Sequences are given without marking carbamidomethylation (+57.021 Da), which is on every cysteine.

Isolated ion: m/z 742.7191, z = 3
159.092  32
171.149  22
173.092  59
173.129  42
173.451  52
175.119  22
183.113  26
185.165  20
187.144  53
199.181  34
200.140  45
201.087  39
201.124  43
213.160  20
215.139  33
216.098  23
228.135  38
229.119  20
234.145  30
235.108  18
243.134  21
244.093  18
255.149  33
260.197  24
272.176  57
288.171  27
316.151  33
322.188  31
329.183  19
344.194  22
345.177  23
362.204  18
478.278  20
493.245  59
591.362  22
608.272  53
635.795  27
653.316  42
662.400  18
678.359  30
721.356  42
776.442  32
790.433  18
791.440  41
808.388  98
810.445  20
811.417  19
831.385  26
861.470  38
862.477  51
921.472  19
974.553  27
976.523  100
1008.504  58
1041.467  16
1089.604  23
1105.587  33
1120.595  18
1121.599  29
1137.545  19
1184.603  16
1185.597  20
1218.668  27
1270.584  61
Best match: AEGGILHLANIESLSLDMQSK (confidence 99%)
Monoisotopic mass: 2225.1362 Da | Bond coverage: 14 of 20 | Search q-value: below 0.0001 | From protein: DNA-binding transcriptional regulator NtrC (HMPREF0397_1031, D5RCU6) | Position in protein: 225-245 | Species: Fusobacterium nucleatum | Neutral mass: 2225.135 Da
Peak annotations:
| m/z | ion |
|---|---|
| 976.523 | b10 |
| 808.388 | y7 |
| 173.092 | a2 |
| 493.245 | y4 |
| 1008.504 | y9 |
| 608.272 | y5 |
| 862.477 | b9 |
| 721.356 | y6 |
| 791.440 | b8 |
| 201.087 | b2 |
| 228.135 | internal GGI |
| 316.151 | internal SLD |
| 322.188 | internal HLA |
| 678.359 | b7 |
| 234.145 | y2 |
| 345.177 | y3-17 |
| 1089.604 | b11 |
| 344.194 | y3-18 |
| 921.472 | y8 |
| 1137.545 | y10 |
| 244.093 | internal EGG |
| 362.204 | y3 |

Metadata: The sample was prepared from Fusobacterium nucleatum subsp. nucleatum ATCC 23726. The sample: strain: ATCC 23726; material: cells; genome: NZ_CP028109.1. Cleaved with trypsin. The mass spectrometer used was Orbitrap Fusion, with HCD as the fragmentation method.